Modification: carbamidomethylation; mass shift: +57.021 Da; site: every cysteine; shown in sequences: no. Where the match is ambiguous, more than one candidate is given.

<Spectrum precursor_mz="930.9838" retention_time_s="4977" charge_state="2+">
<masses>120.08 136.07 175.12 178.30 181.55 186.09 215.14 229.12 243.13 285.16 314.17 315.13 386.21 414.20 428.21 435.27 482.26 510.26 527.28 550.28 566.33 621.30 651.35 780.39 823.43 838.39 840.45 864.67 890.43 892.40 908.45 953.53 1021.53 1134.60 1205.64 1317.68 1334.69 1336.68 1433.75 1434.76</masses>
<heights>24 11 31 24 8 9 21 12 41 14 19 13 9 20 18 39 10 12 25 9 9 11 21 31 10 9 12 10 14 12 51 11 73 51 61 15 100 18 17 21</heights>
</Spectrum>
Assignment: LEANVEALIQETDFLR
Confidence: 0.99
Backbone bonds with an ion: 12 of 15
Precursor neutral mass: 1859.953 Da
Peak labels: 120.08 immonium F, 175.12 y(1), 186.09 int AN, 215.14 a(2), 229.12 int VE, 243.13 b(2), 285.16 int ANV, 314.17 b(3), 315.13 int EAN, 414.20 int EANV, 428.21 b(4), 435.27 y(3), 510.26 b(5)-NH3, 527.28 b(5), 651.35 y(5), 780.39 y(6), 823.43 b(8)-NH3, 840.45 b(8), 890.43 y(7)-H2O, 908.45 y(7), 953.53 b(9), 1021.53 y(8), 1134.60 y(9), 1205.64 y(10), 1317.68 y(11)-NH3, 1334.69 y(11), 1433.75 y(12), 1434.76 y(12) isotope

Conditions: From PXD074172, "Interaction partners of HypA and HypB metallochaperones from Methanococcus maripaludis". In terms of species, the sample is from Methanococcus maripaludis. Cleaved with trypsin. Acquisition was done on Orbitrap Fusion Lumos.